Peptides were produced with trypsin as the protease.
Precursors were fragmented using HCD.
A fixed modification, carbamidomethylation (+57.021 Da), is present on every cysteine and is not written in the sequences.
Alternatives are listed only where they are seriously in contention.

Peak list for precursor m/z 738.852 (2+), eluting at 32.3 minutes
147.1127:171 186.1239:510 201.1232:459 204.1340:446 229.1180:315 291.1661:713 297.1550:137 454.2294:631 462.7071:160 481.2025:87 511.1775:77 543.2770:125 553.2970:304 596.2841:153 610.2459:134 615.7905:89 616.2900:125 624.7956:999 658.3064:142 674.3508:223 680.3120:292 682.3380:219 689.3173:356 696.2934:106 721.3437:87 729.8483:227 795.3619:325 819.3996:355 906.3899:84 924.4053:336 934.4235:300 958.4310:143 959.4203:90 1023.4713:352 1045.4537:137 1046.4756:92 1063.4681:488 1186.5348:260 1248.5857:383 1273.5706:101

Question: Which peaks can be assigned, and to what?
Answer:
| m/z | ion |
|---|---|
| 147.1127 | y1 +K |
| 204.1340 | y2 +G |
| 291.1661 | y3 +S |
| 454.2294 | y4 +Y |
| 553.2970 | y5 +V |
| 682.3380 | y6 +E |
| 819.3996 | y7 +H |
| 934.4235 | y8 +D |
| 1063.4681 | y9 +E |
| 596.2841 | y10 2+ +K |
| 1248.5857 | y11 +G |
| 624.7956 | y11 2+ |
| 689.3173 | y12 2+ +E |
| 229.1180 | b2 +VE |
| 543.2770 | b5 +GKE |
| 658.3064 | b6 +D |
| 795.3619 | b7 +H |
| 924.4053 | b8 +E |
| 462.7071 | b8 2+ |
| 1023.4713 | b9 +V |
| 1186.5348 | b10 +Y |
| 1273.5706 | b11 +S |
| 186.1239 | y2-H2O |
| 1045.4537 | y9-H2O |
| 615.7905 | y11-H2O 2+ |
| 680.3120 | y12-H2O 2+ |
| 906.3899 | b8-H2O |
| 201.1232 | a2 |
| 729.8483 | precursor-H2O 2+ |
| 481.2025 | int DHEV |
| 511.1775 | int EDHE |
| 616.2900 | y11-H2O 2+ isotope |

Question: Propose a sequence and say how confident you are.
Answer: VEGKEDHEVYSGK
Match confidence: 99%

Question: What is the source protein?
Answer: Copper-containing nitrite reductase (B9G79_06270, A0A1Z3N6X4, Bdellovibrio bacteriovorus), residues 320 to 332.